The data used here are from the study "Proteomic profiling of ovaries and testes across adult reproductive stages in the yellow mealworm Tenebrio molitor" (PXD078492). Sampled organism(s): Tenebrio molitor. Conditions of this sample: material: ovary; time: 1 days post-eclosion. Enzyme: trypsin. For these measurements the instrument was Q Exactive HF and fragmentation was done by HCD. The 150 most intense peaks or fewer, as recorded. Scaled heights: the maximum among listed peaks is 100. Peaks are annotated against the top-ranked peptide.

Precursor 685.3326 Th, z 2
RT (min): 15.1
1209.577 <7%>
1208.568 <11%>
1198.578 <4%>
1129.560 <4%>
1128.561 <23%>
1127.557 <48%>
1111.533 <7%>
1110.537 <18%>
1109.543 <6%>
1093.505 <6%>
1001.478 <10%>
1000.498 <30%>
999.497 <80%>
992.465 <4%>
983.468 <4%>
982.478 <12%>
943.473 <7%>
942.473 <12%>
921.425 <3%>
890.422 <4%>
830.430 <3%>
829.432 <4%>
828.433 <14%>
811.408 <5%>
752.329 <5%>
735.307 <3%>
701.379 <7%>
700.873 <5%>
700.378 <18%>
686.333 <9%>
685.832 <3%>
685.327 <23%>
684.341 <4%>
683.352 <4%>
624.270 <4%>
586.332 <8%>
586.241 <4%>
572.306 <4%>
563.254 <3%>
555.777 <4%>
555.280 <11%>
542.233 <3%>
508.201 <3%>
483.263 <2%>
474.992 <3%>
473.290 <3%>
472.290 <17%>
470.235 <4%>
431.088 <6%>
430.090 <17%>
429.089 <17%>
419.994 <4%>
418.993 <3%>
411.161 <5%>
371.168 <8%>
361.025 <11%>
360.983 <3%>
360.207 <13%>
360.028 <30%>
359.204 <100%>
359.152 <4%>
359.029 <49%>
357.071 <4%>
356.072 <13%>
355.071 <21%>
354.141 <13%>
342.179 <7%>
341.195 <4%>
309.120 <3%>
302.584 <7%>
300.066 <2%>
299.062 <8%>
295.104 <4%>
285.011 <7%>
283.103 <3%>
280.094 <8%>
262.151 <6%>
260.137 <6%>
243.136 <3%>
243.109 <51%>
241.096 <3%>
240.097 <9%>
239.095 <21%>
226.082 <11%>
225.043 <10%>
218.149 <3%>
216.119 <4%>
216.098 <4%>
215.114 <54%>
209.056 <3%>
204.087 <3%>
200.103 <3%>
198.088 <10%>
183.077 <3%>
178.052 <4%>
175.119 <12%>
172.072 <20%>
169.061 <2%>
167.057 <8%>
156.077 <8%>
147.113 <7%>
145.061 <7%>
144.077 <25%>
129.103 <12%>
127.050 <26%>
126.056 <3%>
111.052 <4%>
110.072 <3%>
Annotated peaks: a1 (144.08), b1 (172.07), y1 (175.12), AQ internal (200.10), a2 (215.11), a2 M+1 (216.12), b2-NH3 (226.08), b2 (243.11), y2 (262.15), y3-H2O (341.20), y3-NH3 (342.18), b3-NH3 (354.14), y3 (359.20), y3 M+1 (360.21), b3 (371.17), b4-NH3 (411.16), QNNL internal (470.24), y4 (472.29), y4 M+1 (473.29), b5 (542.23), y10-H2O++ (555.28), y10-H2O++ M+1 (555.78), y5 (586.33), y6-NH3 (683.35), y6 (700.38), y6 M+1 (701.38), y7-NH3 (811.41), y7 (828.43), y7 M+1 (829.43), y7 M+2 (830.43), y8 (942.47), y8 M+1 (943.47), y9-NH3 (982.48), y9 (999.50), y9 M+1 (1000.50), y10-H2O (1109.54), y10-NH3 (1110.54), y10-NH3 M+1 (1111.53), y10 (1127.56), y10 M+1 (1128.56), y10 M+2 (1129.56)
Candidate: (cam)-NAQGNQNNLPSR (favoured)
Measured neutral mass: 1368.651 Da